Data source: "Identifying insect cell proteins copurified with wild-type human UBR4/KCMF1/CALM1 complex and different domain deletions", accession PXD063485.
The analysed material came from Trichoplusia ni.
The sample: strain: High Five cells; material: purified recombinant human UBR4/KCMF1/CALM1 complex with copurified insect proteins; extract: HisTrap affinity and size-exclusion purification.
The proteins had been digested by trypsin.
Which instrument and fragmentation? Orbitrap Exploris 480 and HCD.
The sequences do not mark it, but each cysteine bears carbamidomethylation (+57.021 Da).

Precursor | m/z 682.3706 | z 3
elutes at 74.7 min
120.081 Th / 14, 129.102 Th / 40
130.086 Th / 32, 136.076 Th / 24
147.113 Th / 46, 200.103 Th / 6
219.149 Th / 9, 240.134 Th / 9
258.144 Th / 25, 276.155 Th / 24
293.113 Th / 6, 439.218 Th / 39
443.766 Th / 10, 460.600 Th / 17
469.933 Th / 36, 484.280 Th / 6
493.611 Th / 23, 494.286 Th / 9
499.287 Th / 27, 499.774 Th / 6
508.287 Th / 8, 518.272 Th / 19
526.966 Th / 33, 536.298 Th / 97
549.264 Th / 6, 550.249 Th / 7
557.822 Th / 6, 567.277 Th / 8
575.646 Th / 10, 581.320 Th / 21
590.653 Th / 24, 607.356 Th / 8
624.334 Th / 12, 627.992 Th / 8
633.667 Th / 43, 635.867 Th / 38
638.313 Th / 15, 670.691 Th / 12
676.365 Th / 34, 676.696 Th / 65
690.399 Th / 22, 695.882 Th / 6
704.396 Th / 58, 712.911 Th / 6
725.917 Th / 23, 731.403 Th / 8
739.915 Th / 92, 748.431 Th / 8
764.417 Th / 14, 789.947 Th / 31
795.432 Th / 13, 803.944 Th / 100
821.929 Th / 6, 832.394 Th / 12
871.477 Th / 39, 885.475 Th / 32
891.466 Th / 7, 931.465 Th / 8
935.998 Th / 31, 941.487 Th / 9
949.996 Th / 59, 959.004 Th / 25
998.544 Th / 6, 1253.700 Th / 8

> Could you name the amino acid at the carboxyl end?
That is lysine (K).

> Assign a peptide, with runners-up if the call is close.
FVRDLVREVVGHAQYEK (high)

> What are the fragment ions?
120.081 (immonium F) | 129.102 (y1-H2O) | 130.086 (y1-NH3) | 136.076 (immonium Y) | 147.113 (y1) | 200.103 (internal AQ) | 219.149 (a2) | 258.144 (y2-H2O) | 276.155 (y2) | 293.113 (internal YE) | 439.218 (y3) | 443.766 (b7(2+)) | 499.287 (b8-H2O(2+)) | 499.774 (b8-NH3(2+)) | 508.287 (b8(2+)) | 518.272 (b4) | 549.264 (y4-H2O) | 550.249 (y4-NH3) | 557.822 (b9(2+)) | 567.277 (y4) | 607.356 (b10(2+)) | 635.867 (b11(2+)) | 638.313 (y5) | 676.365 (parent-H2O(3+)) | 676.696 (parent-NH3(3+)) | 695.882 (b12-NH3(2+)) | 704.396 (b12(2+)) | 731.403 (b13-NH3(2+)) | 739.915 (b13(2+)) | 764.417 (y13(2+)) | 795.432 (b14-NH3(2+)) | 803.944 (b14(2+)) | 821.929 (y14(2+)) | 832.394 (y7) | 885.475 (b15(2+)) | 891.466 (y15-NH3(2+)) | 931.465 (y8) | 941.487 (b16-NH3(2+)) | 949.996 (b16(2+)) | 998.544 (b8-NH3) | 1253.700 (b11-NH3)

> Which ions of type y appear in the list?
y1, y2, y3, y4, y5, y7, y8, y13 and y14.

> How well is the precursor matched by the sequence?
A theoretical m/z of 682.3691 puts the error at +2.2 ppm.

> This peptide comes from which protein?
Large ribosomal subunit protein eL36 (LOC113493830, A0A7E5VHH9), residues 49 to 65.

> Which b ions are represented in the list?
b4, b7, b8, b9, b10, b11, b12, b13, b14, b15 and b16.